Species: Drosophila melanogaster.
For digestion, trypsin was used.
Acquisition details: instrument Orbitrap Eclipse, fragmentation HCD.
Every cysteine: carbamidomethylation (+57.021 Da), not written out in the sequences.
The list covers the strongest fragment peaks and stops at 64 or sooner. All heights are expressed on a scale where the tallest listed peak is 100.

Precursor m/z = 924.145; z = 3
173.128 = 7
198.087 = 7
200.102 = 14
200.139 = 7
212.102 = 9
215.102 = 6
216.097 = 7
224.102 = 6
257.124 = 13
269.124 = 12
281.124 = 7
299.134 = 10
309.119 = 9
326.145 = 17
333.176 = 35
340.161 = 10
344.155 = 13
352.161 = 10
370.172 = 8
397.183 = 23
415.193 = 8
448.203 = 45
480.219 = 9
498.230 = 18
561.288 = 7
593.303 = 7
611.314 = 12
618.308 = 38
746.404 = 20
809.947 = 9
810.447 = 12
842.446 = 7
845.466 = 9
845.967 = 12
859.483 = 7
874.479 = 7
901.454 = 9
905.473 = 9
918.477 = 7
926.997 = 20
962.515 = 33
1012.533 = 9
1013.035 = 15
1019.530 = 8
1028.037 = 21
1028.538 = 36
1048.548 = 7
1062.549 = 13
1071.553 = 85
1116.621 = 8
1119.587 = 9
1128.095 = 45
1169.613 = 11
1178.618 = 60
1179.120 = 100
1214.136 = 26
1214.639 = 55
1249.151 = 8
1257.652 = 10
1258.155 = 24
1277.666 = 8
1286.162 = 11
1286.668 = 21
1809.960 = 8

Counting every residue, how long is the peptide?
It has 29 residues.

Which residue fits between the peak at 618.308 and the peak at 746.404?
They sit 128.096 apart, and that matches lysine (K) (residue mass 128.095).

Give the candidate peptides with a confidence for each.
1. AGAGSATLSMAYAGARFAGSLLKGLN(+0.98)GEK (99%)

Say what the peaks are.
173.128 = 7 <n/a>
198.087 = 7 <internal AGS-H2O>
200.102 = 14 <b3>
200.139 = 7 <n/a>
212.102 = 9 <n/a>
215.102 = 6 <n/a>
216.097 = 7 <internal AGS>
224.102 = 6 <n/a>
257.124 = 13 <b4>
269.124 = 12 <n/a>
281.124 = 7 <n/a>
299.134 = 10 <n/a>
309.119 = 9 <n/a>
326.145 = 17 <b5-H2O>
333.176 = 35 <y3>
340.161 = 10 <n/a>
344.155 = 13 <b5>
352.161 = 10 <n/a>
370.172 = 8 <n/a>
397.183 = 23 <b6-H2O>
415.193 = 8 <b6>
448.203 = 45 <y4>
480.219 = 9 <n/a>
498.230 = 18 <b7-H2O>
561.288 = 7 <y5>
593.303 = 7 <n/a>
611.314 = 12 <b8-H2O>
618.308 = 38 <y6>
746.404 = 20 <y7>
809.947 = 9 <y16²⁺>
810.447 = 12 <y16²⁺ 13C>
842.446 = 7 <n/a>
845.466 = 9 <y17²⁺>
845.967 = 12 <y17²⁺ 13C>
859.483 = 7 <y8>
874.479 = 7 <n/a>
901.454 = 9 <n/a>
905.473 = 9 <n/a>
918.477 = 7 <n/a>
926.997 = 20 <y18²⁺>
962.515 = 33 <y19²⁺>
1012.533 = 9 <n/a>
1013.035 = 15 <n/a>
1019.530 = 8 <y20-NH3²⁺>
1028.037 = 21 <y20²⁺>
1028.538 = 36 <y20²⁺ 13C>
1048.548 = 7 <n/a>
1062.549 = 13 <y21-H2O²⁺>
1071.553 = 85 <y21²⁺>
1116.621 = 8 <y11>
1119.587 = 9 <y22-NH3²⁺>
1128.095 = 45 <y22²⁺>
1169.613 = 11 <y23-H2O²⁺>
1178.618 = 60 <y23²⁺>
1179.120 = 100 <y23²⁺ 13C>
1214.136 = 26 <y24²⁺>
1214.639 = 55 <y24²⁺ 13C>
1249.151 = 8 <n/a>
1257.652 = 10 <y25²⁺>
1258.155 = 24 <y25²⁺ 13C>
1277.666 = 8 <n/a>
1286.162 = 11 <y26²⁺>
1286.668 = 21 <y26²⁺ 13C>
1809.960 = 8 <n/a>

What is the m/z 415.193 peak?
The signal at m/z 415.193 corresponds to b6, namely the first 6 residues (AGAGSA), charge 1+.